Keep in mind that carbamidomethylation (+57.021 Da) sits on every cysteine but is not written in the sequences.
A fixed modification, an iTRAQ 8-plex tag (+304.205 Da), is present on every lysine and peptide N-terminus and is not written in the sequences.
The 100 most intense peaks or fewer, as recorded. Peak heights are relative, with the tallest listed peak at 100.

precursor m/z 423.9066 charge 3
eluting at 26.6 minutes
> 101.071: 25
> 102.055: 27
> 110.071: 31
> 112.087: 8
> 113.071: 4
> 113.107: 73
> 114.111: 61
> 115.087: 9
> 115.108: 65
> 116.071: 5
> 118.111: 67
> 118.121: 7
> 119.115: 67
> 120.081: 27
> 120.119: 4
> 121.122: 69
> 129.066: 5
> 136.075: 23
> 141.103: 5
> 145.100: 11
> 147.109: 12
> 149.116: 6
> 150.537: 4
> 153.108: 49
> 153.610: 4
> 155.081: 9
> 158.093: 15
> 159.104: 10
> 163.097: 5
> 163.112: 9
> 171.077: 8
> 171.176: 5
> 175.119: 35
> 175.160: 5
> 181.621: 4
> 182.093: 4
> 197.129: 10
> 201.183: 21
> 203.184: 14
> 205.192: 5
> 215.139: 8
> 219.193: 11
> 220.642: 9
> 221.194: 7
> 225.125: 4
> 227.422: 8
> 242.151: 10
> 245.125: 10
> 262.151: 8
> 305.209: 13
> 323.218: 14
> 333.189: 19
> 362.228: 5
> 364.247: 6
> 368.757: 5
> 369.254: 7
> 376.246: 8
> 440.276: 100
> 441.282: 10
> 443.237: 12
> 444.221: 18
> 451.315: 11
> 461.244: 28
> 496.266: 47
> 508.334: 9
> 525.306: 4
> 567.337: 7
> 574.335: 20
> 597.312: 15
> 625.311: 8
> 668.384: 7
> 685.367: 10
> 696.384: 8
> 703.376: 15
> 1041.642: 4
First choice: VYELQASR
Confidence: 99%
Molecular formula: C49[13C]7H92N15[15N]O17 | Share of listed intensity explained: 54% | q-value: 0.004 | Protein: Eukaryotic translation initiation factor 3 subunit L (EIF3L, A0A8C2SG83) | Residues: 71-78 | Observed mass: 1268.698 Da
Explained peaks: [(175.119, "y1"), (262.151, "y2"), (333.189, "y3"), (461.244, "y4"), (574.335, "y5"), (703.376, "y6"), (567.337, "b2"), (696.384, "b3"), (158.093, "y1-NH3"), (245.125, "y2-NH3"), (443.237, "y4-H2O"), (444.221, "y4-NH3"), (685.367, "y6-H2O"), (668.384, "a3"), (101.071, "imm Q"), (102.055, "imm E"), (112.087, "imm R-NH3"), (136.075, "imm Y"), (113.107, "reporter"), (114.111, "reporter"), (115.108, "reporter"), (118.111, "reporter"), (118.121, "reporter"), (119.115, "reporter"), (120.119, "reporter"), (121.122, "reporter")]

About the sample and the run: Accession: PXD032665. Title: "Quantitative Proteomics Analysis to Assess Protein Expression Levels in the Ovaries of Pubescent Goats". Sample origin: Capra hircus. The sample: strain: Anhui white goat; material: ovary; itraq mix: prepubertal and pubertal ovaries. The protease used was trypsin. Acquisition was done on Q Exactive HF.